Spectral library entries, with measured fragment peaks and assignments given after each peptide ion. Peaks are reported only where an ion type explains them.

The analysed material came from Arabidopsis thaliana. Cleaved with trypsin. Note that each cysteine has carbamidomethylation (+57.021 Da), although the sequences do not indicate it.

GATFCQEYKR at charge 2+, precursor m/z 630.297
- 101.071/30 = a_2
- 120.081/67 = F immonium
- 136.076/50 = Y immonium
- 175.119/58 = y_1
- 212.103/38 = b_3-H2O
- 230.113/66 = b_3
- 466.276/27 = y_3
- 515.740/25 = y_7^2+
- 557.258/27 = y_8-H2O^2+
- 566.266/54 = y_8^2+
- 621.290/30 = prec-H2O^2+
- 723.381/58 = y_5
- 883.408/100 = y_6
- 1030.471/39 = y_7
ID confidence: almost certain, 99%

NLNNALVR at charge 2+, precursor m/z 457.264
- 72.081/15 = V immonium
- 86.097/100 = L/I immonium
- 87.056/14 = a_1
- 175.119/18 = y_1
- 200.139/75 = a_2
- 211.107/5 = b_2-NH3
- 228.134/19 = b_2
- 274.187/9 = y_2
- 300.132/3 = internal NNA
- 342.181/4 = b_3
- 387.270/8 = y_3
- 572.351/12 = y_5
- 669.365/5 = y_6-NH3
- 686.395/39 = y_6
ID confidence: almost certain, 98%